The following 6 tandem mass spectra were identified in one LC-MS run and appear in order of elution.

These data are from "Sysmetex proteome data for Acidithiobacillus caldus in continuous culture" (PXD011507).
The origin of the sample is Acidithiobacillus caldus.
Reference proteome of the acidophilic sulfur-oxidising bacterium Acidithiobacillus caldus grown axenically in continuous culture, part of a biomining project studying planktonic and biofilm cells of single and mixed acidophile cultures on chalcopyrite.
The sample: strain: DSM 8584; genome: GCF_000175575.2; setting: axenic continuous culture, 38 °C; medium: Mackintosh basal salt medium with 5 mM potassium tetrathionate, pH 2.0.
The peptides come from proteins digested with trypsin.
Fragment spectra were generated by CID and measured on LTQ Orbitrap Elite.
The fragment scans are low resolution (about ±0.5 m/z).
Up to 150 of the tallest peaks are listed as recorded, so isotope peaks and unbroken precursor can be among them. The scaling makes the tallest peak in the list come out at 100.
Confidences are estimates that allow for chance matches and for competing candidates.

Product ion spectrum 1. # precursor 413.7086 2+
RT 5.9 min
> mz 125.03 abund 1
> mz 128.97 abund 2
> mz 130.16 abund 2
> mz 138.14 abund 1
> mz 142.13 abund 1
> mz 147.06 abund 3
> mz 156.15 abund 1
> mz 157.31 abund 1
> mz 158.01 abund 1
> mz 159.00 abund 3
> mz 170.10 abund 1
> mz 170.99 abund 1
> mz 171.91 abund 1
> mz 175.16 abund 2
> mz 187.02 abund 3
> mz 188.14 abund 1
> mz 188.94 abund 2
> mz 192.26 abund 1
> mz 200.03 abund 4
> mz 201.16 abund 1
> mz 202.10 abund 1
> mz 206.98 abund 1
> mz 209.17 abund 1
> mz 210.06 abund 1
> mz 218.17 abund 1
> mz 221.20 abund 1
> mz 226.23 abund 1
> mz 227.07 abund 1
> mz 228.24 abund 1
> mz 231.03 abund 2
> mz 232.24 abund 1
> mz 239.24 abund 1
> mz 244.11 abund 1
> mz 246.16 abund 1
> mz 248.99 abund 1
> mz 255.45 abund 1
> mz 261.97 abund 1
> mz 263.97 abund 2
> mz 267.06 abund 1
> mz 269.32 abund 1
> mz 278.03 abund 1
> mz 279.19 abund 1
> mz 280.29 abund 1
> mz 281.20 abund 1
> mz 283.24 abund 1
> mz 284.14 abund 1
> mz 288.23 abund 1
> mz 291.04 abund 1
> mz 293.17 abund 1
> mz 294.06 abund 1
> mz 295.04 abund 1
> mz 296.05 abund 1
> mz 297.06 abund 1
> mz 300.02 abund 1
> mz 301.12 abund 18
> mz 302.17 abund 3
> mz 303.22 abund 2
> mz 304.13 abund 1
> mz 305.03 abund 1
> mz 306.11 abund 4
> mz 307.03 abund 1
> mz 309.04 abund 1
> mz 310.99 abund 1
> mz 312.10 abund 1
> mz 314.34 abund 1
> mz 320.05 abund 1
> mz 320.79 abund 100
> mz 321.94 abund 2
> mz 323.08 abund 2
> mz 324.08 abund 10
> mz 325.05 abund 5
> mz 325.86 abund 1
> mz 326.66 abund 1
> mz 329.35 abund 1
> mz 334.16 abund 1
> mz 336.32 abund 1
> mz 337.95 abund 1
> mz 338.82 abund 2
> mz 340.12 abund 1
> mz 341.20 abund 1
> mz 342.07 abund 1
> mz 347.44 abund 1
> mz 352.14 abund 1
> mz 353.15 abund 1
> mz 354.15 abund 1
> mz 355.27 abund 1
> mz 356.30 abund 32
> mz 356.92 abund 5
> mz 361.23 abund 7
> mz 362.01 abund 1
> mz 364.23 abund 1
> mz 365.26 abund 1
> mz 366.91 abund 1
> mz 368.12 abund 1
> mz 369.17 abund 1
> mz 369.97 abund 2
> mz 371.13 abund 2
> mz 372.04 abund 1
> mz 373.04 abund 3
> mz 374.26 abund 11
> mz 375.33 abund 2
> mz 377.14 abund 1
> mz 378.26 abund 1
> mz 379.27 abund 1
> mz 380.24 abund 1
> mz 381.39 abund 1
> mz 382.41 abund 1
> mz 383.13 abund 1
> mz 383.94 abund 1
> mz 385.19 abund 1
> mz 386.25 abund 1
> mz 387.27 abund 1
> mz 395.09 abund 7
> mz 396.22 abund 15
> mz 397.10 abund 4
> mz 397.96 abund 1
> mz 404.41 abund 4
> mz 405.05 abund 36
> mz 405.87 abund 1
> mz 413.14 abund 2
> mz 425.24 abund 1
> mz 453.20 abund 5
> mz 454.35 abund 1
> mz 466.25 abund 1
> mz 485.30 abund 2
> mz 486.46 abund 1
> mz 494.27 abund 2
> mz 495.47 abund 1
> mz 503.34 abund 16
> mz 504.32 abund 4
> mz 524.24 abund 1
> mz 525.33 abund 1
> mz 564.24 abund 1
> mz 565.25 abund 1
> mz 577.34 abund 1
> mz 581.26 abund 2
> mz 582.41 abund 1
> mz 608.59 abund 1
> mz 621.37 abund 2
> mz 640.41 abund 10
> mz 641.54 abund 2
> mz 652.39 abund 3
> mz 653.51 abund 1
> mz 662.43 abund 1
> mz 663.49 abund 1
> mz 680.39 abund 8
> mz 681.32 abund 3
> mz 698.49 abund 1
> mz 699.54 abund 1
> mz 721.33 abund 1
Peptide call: DAHEAGVK
Chance of being right: 99%
Not ruled out: none
Elemental formula: C34H55N11O13
Bonds covered: 6 of 7
Measured neutral mass: 825.403 Da
Order not shown by the fragments: A5-G6
Fragment matches:
320.79 → y6++
405.05 → prec-H2O++
356.30 → y7++
503.34 → y5
374.26 → y4
324.08 → b3
640.41 → y6
680.39 → b7
453.20 → b4
504.32 → y5 isotope
306.11 → b3-H2O
681.32 → b7 isotope
147.06 → y1
187.02 → b2
652.39 → a7
159.00 → a2
641.54 → y6 isotope
581.26 → b6
375.33 → y4 isotope
582.41 → b6 isotope
454.35 → b4 isotope

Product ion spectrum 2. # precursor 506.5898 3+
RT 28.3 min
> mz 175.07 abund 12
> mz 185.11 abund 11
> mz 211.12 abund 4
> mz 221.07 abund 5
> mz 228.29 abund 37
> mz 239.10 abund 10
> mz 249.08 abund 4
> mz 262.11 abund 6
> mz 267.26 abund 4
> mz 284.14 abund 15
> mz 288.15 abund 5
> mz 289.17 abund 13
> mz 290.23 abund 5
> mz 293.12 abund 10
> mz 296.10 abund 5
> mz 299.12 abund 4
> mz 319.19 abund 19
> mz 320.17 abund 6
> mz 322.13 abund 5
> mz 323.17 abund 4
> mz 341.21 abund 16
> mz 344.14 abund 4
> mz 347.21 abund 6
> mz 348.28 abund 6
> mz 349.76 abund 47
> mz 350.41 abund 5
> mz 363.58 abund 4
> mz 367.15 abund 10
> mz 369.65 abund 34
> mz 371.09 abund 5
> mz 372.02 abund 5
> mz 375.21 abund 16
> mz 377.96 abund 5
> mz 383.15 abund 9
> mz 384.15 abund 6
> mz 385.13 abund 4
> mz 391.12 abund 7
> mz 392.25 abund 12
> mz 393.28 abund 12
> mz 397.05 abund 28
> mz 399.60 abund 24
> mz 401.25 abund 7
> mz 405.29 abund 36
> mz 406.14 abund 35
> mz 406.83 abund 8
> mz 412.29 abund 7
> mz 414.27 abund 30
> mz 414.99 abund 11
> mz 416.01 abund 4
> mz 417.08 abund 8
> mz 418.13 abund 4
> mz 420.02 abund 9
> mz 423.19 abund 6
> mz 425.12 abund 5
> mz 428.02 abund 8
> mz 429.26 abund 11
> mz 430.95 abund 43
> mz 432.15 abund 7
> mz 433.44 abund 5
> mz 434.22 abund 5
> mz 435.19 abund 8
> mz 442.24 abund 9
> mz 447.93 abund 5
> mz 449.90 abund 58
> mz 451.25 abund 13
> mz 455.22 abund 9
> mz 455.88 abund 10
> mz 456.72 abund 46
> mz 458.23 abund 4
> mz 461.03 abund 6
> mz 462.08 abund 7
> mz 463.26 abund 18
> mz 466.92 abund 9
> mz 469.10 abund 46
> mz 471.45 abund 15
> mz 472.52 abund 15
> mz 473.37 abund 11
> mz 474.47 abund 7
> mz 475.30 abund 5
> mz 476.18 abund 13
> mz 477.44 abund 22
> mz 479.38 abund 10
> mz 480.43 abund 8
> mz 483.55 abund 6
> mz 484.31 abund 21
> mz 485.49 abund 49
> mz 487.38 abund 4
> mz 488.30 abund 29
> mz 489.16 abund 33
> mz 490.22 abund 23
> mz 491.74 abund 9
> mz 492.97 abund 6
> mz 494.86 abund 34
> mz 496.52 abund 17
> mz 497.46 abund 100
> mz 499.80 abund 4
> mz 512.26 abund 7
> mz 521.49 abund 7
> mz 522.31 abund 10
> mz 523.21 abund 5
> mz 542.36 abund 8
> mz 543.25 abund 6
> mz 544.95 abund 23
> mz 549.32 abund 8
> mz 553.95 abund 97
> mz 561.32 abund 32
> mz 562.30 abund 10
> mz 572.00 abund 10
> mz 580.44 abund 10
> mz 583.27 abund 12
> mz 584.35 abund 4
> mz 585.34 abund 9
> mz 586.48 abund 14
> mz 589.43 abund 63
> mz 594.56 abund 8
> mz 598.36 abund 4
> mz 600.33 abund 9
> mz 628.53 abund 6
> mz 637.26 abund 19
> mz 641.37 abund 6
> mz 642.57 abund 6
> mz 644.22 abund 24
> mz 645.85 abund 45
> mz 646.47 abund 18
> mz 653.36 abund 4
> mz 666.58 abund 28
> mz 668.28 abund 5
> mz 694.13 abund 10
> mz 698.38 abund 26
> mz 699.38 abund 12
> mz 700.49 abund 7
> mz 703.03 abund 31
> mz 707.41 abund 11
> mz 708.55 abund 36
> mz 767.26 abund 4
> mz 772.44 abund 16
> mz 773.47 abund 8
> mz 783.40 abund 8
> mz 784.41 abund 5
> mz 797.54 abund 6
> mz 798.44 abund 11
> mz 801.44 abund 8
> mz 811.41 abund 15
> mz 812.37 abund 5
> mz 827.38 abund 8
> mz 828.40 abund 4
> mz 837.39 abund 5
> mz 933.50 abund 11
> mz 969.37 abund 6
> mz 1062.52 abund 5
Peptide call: INLAHGTPEEHGSR
Chance of being right: 99%
Not ruled out: none
Elemental formula: C63H100N22O22
Bonds covered: 12 of 13
Measured neutral mass: 1516.748 Da
Order not shown by the fragments: P8-E9
Fragment matches:
553.95 → y10++
589.43 → y11++
485.49 → y9++
456.72 → y8++
469.10 → y13+++
645.85 → y12++
430.95 → y12+++
228.29 → b2
369.65 → y10+++
703.03 → y13++
319.19 → y3
341.21 → b3
811.41 → y7
175.07 → y1
933.50 → b9
707.41 → b7
600.33 → b11++
585.34 → y5
549.32 → b5
412.29 → b4
969.37 → y9
262.11 → y2
812.37 → y7 isotope
1062.52 → b10

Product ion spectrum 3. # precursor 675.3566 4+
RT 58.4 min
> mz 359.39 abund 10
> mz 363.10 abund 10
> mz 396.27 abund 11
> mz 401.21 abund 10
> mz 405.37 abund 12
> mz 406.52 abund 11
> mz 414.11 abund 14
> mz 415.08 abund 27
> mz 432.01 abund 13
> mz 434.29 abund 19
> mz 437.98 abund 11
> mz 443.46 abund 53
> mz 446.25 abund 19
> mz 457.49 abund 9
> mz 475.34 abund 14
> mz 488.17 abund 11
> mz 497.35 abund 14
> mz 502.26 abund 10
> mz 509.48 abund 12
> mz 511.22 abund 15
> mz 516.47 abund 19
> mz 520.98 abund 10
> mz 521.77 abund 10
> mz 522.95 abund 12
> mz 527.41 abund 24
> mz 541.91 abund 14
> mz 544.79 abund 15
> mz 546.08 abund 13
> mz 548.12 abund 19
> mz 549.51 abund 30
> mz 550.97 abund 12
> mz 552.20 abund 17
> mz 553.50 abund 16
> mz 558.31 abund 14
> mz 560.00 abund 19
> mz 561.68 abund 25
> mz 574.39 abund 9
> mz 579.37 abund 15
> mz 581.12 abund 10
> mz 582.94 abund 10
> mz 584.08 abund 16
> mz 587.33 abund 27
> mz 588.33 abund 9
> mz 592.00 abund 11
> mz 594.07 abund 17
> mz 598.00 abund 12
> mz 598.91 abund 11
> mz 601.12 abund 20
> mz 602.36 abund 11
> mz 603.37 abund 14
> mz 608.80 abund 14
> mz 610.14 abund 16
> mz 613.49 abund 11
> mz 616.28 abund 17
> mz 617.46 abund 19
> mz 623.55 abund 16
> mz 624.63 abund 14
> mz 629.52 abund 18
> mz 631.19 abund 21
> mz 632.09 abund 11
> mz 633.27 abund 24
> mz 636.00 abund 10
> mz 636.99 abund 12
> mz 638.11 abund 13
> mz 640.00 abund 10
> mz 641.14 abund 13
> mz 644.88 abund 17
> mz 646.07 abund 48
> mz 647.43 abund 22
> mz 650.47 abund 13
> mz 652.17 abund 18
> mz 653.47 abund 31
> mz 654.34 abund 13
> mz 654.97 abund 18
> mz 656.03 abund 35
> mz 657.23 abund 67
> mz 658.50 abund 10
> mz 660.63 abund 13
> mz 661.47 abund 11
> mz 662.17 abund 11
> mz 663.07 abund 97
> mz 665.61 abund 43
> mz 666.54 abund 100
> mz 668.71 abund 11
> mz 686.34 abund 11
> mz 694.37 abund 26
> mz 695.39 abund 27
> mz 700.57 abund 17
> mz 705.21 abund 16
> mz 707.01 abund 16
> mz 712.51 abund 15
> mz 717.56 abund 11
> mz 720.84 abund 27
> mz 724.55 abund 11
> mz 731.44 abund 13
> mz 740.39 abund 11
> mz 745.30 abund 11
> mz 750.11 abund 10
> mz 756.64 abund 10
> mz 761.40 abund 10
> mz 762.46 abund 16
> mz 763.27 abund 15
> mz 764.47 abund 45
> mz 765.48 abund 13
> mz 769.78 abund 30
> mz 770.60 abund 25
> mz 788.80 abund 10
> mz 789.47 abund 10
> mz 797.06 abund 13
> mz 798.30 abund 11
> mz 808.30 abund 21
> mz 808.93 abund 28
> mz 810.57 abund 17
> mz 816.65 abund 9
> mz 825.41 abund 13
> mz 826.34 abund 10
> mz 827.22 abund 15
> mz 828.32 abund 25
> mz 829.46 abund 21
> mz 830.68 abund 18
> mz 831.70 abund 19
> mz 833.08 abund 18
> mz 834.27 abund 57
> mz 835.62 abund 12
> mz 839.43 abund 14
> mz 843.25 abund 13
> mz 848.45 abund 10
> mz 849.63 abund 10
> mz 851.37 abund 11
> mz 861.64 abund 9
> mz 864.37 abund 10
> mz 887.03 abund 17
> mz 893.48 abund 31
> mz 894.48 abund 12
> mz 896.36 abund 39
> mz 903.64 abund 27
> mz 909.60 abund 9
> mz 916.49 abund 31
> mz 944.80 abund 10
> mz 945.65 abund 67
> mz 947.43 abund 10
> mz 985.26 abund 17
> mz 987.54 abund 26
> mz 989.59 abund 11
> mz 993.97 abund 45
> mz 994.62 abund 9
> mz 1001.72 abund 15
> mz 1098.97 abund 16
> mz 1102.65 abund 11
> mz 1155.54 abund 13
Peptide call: VVNTLGQPVDGKGPVDTQEFDILEK
Chance of being right: 99%
Not ruled out: none
Elemental formula: C119H192N30O41
Bonds covered: 10 of 24
Measured neutral mass: 2697.397 Da
Order not shown by the fragments: N3-L5, G6-Q7, D10-G13, P14-Q18, I22-K25
Fragment matches:
663.07 → y18+++
945.65 → y17++
834.27 → y23+++
764.47 → y6
993.97 → y18++
896.36 → y16++
893.48 → y7
903.64 → b18++
527.41 → b5
617.46 → y5
765.48 → y6 isotope
894.48 → y7 isotope
717.56 → y12++
502.26 → y4

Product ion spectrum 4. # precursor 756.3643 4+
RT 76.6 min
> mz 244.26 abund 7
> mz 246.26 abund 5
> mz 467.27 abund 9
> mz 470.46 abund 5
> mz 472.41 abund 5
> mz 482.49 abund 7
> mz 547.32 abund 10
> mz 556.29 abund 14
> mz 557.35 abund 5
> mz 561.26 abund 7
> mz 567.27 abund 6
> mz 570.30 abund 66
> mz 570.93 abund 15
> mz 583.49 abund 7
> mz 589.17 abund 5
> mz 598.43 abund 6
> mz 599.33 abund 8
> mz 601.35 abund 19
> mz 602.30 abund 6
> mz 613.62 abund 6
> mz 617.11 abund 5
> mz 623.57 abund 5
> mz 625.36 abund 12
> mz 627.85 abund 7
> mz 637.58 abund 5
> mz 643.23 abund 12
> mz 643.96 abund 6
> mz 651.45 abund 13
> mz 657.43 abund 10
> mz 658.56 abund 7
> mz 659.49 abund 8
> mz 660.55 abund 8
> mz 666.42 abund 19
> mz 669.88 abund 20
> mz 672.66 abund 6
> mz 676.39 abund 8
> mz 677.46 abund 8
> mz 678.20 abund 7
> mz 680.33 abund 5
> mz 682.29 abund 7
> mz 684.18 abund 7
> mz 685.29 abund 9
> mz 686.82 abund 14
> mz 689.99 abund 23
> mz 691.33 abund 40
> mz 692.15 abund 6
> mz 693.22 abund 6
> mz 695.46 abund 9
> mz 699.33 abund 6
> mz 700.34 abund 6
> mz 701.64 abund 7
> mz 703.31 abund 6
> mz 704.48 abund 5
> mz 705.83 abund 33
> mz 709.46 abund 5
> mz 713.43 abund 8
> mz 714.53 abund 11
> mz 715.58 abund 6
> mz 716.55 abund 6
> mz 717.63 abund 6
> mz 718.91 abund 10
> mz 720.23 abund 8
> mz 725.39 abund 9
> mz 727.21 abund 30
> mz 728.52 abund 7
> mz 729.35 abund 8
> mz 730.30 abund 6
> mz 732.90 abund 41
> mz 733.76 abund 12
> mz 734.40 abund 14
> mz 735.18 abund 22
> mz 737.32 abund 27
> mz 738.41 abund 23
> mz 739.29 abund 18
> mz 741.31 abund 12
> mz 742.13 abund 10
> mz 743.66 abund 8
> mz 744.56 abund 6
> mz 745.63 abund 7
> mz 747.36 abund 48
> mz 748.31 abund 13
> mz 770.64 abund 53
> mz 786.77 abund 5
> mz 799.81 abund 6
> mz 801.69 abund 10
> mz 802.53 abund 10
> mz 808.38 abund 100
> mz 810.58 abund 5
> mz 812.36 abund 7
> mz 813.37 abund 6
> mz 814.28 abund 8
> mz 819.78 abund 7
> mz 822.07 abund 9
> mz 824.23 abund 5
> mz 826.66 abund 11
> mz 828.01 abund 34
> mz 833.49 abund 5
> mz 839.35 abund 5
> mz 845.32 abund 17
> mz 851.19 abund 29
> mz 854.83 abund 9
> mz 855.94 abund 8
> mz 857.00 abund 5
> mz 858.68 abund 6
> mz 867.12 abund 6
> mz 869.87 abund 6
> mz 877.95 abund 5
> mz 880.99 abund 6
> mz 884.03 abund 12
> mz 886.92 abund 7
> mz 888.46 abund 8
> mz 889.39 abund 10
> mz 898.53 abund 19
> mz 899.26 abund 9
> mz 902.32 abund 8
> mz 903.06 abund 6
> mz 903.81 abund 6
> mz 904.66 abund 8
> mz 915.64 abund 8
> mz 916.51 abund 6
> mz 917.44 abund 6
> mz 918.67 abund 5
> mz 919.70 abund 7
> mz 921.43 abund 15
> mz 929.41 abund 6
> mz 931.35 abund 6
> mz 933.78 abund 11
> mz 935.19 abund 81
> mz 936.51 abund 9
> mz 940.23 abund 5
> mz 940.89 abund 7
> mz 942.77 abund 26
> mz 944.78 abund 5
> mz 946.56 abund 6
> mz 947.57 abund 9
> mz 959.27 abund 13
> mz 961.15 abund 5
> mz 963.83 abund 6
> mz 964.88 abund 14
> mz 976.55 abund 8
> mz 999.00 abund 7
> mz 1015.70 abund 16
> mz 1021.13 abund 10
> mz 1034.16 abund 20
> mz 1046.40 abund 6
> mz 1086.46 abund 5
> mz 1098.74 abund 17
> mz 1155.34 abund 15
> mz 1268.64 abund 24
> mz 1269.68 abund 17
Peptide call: FGGPLEIIEDGVSGFHIDPNDHEATAER
Chance of being right: 99%
Not ruled out: none
Elemental formula: C132H196N36O46
Bonds covered: 13 of 27
Measured neutral mass: 3021.428 Da
Order not shown by the fragments: P4-E6, G11-V12, F15-D18, P19-H22, A24-R28
Fragment matches:
808.38 → y22+++
570.30 → y15+++ or y10++
770.64 → y21+++
732.90 → y20+++
942.77 → b18++
689.99 → y19+++
1034.16 → y19++
601.35 → b6
898.53 → y16++
1098.74 → y20++
921.43 → y25+++
1155.34 → y21++
959.27 → y27+++
651.45 → y18+++
826.66 → y14++
714.53 → b7
547.32 → y5
854.83 → y15++
677.46 → b14-H2O++
676.39 → y6
715.58 → b7 isotope
602.30 → b6 isotope

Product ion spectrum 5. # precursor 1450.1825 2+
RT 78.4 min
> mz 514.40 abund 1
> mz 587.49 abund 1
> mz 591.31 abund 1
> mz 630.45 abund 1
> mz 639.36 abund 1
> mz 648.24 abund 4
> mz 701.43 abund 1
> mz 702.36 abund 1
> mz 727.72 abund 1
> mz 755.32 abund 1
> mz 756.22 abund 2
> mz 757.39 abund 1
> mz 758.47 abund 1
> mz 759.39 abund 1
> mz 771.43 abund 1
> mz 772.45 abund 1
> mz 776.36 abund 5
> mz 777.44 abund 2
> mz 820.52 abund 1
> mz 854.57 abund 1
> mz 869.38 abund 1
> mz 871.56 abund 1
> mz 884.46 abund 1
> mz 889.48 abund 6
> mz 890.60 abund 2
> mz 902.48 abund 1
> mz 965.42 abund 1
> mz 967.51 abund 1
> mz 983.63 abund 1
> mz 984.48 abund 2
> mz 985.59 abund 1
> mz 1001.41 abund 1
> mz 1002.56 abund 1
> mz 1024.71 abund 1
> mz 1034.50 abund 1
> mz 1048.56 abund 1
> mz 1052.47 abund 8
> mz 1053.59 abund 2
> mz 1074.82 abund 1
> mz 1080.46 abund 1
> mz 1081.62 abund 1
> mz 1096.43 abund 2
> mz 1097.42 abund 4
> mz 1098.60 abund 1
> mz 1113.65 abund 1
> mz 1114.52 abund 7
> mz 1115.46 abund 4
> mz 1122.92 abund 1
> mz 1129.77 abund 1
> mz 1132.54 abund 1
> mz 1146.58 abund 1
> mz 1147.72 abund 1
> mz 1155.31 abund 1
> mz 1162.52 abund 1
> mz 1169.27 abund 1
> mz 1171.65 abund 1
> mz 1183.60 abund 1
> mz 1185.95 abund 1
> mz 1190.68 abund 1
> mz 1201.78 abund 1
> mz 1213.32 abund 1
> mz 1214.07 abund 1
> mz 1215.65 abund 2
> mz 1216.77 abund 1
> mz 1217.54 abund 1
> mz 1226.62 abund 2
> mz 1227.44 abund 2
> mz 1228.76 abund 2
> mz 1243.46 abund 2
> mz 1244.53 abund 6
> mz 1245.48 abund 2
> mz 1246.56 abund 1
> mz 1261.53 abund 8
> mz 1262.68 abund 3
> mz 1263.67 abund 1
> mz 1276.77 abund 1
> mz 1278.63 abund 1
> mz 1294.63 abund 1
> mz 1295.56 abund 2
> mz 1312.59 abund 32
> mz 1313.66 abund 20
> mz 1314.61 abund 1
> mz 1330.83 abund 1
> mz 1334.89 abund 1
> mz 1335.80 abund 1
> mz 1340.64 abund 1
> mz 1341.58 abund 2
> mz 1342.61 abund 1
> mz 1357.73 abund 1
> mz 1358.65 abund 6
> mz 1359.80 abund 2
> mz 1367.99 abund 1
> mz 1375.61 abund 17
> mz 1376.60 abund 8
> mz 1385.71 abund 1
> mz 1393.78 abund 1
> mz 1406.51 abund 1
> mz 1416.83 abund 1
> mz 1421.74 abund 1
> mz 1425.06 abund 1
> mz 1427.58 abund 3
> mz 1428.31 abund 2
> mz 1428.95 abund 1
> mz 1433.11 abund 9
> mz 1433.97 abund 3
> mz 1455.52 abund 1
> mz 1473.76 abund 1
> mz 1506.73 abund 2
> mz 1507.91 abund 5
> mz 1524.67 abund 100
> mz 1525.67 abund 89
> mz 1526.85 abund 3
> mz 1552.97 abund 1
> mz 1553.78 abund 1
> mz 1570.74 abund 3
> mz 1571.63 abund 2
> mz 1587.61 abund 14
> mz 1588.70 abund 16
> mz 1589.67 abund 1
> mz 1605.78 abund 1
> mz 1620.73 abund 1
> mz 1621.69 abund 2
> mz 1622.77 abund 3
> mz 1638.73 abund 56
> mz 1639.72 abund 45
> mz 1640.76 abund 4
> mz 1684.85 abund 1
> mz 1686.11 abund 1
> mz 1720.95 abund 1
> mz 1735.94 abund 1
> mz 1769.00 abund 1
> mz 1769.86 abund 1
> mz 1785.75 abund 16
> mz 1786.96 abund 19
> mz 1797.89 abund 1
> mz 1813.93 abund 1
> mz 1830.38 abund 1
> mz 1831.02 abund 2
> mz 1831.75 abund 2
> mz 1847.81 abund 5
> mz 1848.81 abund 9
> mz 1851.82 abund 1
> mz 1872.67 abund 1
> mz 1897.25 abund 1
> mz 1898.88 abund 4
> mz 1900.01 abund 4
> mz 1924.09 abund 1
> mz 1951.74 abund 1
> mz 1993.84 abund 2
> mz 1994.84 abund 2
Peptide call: NVMEQVADNLFNPDPYYIQGGDMIR
Chance of being right: 99%
Not ruled out: none
Elemental formula: C127H191N33O41S2
Bonds covered: 10 of 24
Measured neutral mass: 2898.350 Da
Order not shown by the fragments: N1-N9, P15-Y16, G20-R25
Fragment matches:
1524.67 → y13
1525.67 → y13 isotope
1638.73 → y14
1639.72 → y14 isotope
1312.59 → y11
1313.66 → y11 isotope
1375.61 → b12
1785.75 → y15
1588.70 → b14 isotope
1587.61 → b14
1261.53 → b11
1052.47 → y9
1376.60 → b12 isotope
1114.52 → b10
1244.53 → b11-NH3
1358.65 → b12-NH3
889.48 → y8
776.36 → y7
1847.81 → b16
1097.42 → b10-NH3
1115.46 → b10 isotope
648.24 → y6
1898.88 → y16
1900.01 → y16 isotope
1427.58 → y12
1570.74 → b14-NH3
1262.68 → b11 isotope
1359.80 → b12-NH3 isotope
1096.43 → b10-H2O
1571.63 → b14-NH3 isotope
1053.59 → y9 isotope
1506.73 → y13-H2O
1621.69 → y14-NH3
890.60 → y8 isotope
1245.48 → b11-NH3 isotope
777.44 → y7 isotope
1098.60 → b10-NH3 isotope

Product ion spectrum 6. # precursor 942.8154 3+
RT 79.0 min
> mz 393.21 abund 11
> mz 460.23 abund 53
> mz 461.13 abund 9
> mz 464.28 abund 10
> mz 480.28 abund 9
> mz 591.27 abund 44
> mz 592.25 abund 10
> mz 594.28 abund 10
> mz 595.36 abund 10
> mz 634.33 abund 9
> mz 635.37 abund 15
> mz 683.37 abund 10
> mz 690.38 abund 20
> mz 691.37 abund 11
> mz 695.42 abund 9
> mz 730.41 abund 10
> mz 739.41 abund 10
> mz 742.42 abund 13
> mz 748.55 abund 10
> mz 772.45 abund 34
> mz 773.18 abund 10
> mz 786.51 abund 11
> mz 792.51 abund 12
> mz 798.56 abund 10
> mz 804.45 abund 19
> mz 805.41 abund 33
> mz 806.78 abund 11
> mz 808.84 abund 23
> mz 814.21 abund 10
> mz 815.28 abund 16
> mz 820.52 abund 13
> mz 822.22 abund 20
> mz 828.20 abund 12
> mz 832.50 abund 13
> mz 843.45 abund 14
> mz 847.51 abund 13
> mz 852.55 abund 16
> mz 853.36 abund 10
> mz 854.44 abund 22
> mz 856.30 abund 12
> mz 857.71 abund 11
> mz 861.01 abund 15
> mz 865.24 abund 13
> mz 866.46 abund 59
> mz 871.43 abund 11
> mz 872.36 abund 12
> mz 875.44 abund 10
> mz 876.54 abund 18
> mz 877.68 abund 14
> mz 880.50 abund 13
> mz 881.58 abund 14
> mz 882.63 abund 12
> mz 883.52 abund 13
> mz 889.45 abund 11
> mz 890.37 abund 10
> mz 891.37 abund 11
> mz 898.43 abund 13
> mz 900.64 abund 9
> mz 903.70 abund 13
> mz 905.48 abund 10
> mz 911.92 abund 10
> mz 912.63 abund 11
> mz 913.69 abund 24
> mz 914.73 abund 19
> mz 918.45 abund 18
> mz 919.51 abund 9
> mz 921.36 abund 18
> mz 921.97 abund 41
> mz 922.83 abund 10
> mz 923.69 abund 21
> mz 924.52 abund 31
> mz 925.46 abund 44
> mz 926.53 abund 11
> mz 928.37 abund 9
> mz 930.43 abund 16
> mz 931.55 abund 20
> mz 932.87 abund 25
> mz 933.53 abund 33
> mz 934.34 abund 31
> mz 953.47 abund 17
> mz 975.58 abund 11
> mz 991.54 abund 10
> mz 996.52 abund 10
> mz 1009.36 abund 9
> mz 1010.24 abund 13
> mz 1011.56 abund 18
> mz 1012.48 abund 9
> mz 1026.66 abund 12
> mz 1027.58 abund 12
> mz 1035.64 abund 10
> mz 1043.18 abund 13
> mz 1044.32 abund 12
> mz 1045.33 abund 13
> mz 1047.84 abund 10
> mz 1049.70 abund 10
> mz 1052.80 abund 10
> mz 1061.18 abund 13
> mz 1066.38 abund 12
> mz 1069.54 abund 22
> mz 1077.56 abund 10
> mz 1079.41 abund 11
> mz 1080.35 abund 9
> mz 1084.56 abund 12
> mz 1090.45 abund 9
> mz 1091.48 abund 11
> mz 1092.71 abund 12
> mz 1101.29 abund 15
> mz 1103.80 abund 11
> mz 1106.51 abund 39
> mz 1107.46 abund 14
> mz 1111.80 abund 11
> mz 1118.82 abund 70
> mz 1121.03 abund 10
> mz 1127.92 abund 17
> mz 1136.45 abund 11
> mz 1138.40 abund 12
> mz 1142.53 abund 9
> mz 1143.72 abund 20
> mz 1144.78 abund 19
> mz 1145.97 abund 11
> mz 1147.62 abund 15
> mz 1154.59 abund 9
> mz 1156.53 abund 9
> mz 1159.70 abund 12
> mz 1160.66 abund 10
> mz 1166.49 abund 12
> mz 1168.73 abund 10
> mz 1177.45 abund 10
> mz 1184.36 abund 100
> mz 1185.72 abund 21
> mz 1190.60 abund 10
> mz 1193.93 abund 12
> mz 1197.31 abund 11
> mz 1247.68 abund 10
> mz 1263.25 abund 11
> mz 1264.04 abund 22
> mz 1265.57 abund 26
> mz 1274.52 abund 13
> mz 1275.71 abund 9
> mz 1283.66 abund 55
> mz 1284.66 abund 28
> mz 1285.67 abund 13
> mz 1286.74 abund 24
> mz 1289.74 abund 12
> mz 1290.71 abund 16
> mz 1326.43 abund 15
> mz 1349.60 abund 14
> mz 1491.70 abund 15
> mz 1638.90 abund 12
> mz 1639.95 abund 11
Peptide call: LTSTAVTTDFFVPQLVGMIDVMPGMR
Chance of being right: 90%
Not ruled out: none
Elemental formula: C126H204N30O37S3
Bonds covered: 10 of 25
Measured neutral mass: 2825.424 Da
Order not shown by the fragments: L1-S3, T4-T8, D9-V12, P13-V16, P23-R26
Fragment matches:
1184.36 → b22++
1118.82 → b21++
1283.66 → b12
460.23 → y4
591.27 → y5
1106.51 → y10
772.45 → y14++
805.41 → y7
1284.66 → b12 isotope
690.38 → y6
918.45 → y8
1011.56 → b19++
861.01 → b16++
1107.46 → y10 isotope
1026.66 → y18++
889.45 → b17++
691.37 → y6 isotope
1263.25 → y23++
592.25 → y5 isotope
461.13 → y4 isotope
919.51 → y8 isotope